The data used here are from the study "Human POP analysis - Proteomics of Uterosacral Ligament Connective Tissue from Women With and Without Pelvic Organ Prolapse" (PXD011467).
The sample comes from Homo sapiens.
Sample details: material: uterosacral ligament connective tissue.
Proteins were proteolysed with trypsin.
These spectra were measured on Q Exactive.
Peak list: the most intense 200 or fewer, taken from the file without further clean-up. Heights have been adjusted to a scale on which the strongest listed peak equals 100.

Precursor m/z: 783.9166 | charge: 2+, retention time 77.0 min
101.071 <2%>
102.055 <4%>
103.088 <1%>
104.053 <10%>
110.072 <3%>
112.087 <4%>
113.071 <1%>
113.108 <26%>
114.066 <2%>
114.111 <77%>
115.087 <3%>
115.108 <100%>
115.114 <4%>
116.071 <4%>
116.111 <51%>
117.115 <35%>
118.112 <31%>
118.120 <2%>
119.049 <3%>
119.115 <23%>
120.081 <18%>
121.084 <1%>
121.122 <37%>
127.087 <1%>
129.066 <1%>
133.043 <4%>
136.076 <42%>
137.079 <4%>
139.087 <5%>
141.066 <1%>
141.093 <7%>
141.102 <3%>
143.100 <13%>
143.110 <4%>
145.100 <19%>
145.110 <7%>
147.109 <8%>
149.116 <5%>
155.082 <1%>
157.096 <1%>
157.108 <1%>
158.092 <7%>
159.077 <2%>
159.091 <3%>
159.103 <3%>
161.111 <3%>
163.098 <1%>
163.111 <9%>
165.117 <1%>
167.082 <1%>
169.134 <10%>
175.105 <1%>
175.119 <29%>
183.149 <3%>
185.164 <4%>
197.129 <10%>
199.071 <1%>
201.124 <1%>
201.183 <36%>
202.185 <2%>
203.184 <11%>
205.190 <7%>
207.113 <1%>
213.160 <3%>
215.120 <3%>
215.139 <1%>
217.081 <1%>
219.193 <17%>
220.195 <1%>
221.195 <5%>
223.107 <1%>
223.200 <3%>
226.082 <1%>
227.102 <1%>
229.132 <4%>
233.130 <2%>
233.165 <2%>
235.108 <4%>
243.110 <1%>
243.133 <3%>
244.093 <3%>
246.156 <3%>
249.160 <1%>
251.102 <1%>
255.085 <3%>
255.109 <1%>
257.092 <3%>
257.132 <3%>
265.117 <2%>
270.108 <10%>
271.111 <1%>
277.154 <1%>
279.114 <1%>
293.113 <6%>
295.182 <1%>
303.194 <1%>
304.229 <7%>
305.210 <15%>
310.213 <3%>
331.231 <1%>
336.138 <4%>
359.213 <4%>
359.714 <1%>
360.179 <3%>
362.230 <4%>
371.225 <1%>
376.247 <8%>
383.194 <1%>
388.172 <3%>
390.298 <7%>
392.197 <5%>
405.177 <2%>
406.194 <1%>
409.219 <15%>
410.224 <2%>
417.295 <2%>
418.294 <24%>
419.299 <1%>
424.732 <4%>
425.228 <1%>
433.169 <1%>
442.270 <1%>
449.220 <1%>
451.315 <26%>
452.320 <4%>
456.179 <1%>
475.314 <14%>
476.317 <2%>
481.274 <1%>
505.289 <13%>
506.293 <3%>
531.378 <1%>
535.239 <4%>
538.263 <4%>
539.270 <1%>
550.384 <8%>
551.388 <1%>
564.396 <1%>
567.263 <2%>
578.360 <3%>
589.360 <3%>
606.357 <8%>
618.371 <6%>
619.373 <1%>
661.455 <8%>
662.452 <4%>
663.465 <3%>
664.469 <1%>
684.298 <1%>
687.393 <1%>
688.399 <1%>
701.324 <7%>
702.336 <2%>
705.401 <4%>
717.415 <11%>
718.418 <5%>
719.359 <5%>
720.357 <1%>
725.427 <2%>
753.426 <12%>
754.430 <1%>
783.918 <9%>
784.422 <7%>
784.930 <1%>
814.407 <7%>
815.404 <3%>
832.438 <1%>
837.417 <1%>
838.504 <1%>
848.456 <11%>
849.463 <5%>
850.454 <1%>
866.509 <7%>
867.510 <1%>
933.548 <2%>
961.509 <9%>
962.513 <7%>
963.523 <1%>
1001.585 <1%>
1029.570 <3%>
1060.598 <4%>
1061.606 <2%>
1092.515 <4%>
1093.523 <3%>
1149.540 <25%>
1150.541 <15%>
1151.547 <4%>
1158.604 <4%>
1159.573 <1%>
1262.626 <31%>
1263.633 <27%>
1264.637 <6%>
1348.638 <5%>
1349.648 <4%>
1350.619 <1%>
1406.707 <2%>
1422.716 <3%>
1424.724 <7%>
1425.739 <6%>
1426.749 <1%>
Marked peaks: 102.06 Imm-E, 104.05 Imm-M, 112.09 Imm-R-NH3, 113.11 reporter, 114.11 reporter, 115.11 reporter, 115.11 reporter, 116.11 reporter, 117.12 reporter, 118.11 reporter, 118.12 reporter, 119.12 reporter, 121.12 reporter, 136.08 Imm-Y, 137.08 Imm-Y isotope, 157.11 y1-H2O, 158.09 y1-NH3, 175.12 y1, 229.13 y2-NH3, 246.16 y2, 305.21 cleaved tag, 336.14 int GMF, 390.30 a1, 392.20 int MFL, 406.19 int LYE, 409.22 y3, 410.22 y3 isotope, 418.29 b1, 419.30 b1 isotope, 449.22 int GMFL, 456.18 int YEY, 475.31 b2, 476.32 b2 isotope, 538.26 y4, 539.27 y4 isotope, 578.36 a3, 606.36 b3, 684.30 y5-NH3, 701.32 y5, 725.43 a4, 753.43 b4, 754.43 b4 isotope, 783.92 precursor 2+, 784.42 precursor 2+ isotope, 784.93 precursor 2+ 2nd isotope, 814.41 y6, 815.40 y6 isotope, 866.51 b5, 867.51 b5 isotope, 1029.57 b6, 1092.52 y8, 1093.52 y8 isotope, 1149.54 y9, 1150.54 y9 isotope, 1151.55 y9 2nd isotope, 1158.60 b7
Best match: (+304.21)-LGMFLYEYAR
How sure: 99%
PTMs: an iTRAQ 8-plex tag on the N-terminus; Mass error: -2.1 ppm; Matched intensity: 53%; Backbone bonds with an ion: 9 of 9; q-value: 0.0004; Organism: Homo sapiens; Order taken from the database: none